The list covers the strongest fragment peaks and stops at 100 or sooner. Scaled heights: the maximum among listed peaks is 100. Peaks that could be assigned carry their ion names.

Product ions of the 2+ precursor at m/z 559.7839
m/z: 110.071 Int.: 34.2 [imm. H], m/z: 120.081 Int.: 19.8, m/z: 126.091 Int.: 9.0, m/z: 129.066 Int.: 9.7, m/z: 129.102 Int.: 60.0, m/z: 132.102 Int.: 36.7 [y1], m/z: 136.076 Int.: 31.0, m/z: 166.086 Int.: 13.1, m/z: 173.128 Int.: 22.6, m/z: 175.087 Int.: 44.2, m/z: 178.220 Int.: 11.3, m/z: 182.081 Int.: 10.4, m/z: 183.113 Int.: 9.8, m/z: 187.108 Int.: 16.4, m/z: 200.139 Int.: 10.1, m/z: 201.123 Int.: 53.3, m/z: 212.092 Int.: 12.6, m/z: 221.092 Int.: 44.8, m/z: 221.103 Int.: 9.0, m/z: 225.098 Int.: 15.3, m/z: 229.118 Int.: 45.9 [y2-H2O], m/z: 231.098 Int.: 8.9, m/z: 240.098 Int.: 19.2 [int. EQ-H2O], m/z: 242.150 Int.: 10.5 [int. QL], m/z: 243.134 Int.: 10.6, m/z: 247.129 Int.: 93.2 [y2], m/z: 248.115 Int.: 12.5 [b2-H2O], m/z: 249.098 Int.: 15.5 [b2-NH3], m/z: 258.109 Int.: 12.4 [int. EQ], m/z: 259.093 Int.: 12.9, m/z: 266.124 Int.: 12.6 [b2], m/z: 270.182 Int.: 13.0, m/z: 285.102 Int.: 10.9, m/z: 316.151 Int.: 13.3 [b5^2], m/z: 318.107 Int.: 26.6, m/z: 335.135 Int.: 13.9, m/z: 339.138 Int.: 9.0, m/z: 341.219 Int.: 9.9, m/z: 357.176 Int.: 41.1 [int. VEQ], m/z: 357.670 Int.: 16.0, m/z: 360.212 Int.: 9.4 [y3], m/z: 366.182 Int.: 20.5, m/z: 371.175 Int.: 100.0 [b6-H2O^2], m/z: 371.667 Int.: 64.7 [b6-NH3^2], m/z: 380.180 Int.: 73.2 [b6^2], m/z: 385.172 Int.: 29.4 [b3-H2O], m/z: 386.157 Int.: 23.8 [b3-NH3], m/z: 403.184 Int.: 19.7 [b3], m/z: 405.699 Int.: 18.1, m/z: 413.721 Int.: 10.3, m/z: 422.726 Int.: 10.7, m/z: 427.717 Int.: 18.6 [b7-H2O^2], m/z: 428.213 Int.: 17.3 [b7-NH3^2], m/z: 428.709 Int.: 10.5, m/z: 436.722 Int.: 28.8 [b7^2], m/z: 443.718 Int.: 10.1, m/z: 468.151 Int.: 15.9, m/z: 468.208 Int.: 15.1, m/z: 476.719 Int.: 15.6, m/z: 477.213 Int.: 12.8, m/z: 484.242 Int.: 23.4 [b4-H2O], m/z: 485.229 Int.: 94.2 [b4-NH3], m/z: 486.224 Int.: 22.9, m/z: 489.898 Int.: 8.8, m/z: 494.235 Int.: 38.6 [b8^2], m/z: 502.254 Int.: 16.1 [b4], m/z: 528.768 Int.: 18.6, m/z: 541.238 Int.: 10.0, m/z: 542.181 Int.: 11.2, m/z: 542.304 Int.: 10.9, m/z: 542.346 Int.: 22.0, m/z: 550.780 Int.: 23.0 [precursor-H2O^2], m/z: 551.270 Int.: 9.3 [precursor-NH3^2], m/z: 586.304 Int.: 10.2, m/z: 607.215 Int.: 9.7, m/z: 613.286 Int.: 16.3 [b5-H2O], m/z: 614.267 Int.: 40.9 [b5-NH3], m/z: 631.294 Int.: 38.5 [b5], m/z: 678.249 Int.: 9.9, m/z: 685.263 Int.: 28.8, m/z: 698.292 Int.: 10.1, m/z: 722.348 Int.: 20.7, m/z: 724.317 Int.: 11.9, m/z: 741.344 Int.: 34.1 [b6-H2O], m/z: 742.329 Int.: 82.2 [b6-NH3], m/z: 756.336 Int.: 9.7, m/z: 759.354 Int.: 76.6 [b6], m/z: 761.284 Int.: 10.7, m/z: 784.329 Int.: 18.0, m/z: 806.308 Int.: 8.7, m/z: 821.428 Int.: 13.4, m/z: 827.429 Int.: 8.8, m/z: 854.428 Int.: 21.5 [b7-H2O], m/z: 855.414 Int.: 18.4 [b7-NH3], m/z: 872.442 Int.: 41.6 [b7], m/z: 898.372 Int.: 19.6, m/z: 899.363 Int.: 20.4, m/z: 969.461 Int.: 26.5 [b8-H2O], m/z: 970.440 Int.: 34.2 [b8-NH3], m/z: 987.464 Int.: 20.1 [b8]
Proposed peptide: QHHVEQLDL [99%]
Modified residues: none | Error: +1.5 ppm | Species: Homo sapiens | Precursor neutral mass: 1117.553 Da

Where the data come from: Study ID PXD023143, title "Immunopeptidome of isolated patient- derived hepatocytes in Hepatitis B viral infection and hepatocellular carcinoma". Source species: Homo sapiens. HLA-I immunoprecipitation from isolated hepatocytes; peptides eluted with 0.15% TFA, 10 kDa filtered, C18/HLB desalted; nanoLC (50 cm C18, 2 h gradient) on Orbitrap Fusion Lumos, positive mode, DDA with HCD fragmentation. Recorded for this sample: extract: HLA-I bound peptides (immunoprecipitation). Keep in mind that nobody digested this sample with a protease before measuring it. The measurements used Orbitrap Fusion Lumos as the mass spectrometer and HCD for fragmentation.